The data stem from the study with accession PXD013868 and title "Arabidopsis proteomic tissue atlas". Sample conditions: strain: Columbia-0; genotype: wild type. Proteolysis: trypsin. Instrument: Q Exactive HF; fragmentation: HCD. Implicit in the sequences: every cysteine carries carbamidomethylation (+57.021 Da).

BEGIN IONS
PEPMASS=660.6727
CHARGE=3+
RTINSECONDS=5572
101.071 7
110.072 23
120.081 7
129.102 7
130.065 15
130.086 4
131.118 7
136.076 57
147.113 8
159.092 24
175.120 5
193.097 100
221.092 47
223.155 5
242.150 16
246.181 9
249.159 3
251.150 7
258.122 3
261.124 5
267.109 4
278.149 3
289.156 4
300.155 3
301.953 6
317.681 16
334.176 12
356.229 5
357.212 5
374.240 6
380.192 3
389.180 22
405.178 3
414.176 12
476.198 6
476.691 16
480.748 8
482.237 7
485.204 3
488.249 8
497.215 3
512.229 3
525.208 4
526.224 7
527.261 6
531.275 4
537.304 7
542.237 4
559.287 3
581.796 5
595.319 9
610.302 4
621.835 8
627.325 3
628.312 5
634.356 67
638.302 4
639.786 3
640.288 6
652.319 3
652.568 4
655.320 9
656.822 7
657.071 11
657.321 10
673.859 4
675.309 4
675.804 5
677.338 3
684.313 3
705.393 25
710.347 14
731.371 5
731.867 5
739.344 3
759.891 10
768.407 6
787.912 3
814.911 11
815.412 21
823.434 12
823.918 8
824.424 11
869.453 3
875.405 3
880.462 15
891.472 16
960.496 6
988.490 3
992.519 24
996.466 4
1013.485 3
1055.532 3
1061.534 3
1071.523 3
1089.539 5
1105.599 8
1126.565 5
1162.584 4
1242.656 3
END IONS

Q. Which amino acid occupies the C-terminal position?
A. Lysine (K)

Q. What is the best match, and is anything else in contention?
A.
1. GYLQFEHITWAPYQVK (99%)

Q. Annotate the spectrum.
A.
imm(Q)	101.071
imm(H)	110.072
imm(F)	120.081
y1-18	129.102
y1-17	130.086
imm(Y)	136.076
y1	147.113
imm(W)	159.092
a2	193.097
b2	221.092
internal HI-28	223.155
internal LQ	242.150
y2	246.181
internal HI	251.150
internal WA	258.122
internal PY	261.124
internal EH	267.109
y5^2	317.681
b3	334.176
y3-18	356.229
y3-17	357.212
y3	374.240
internal EHI	380.192
internal PYQ	389.180
internal QFE	405.178
internal FEH	414.176
y8-17^2	488.249
internal FEHI	527.261
y4	537.304
internal QFEH	542.237
y10^2	621.835
y5	634.356
y6	705.393
y12^2	759.891
y13-18^2	814.911
y13-17^2	815.412
y13^2	823.918
y13^2 isotope	824.424
b7	875.405
y14^2	880.462
y7	891.472
b8	988.490
y8	992.519
b9-18	1071.523
b9	1089.539
y9	1105.599
y10	1242.656
Further peaks fit a co-eluting peptide: QESDRHTDVLDAITTHLDIGSYR, 4+, precursor 661.33. Ions: y1 175.120, y4 482.237, y5 595.319, y6 710.347, y7 823.434, y8 960.496, y9 1061.534, y10 1162.584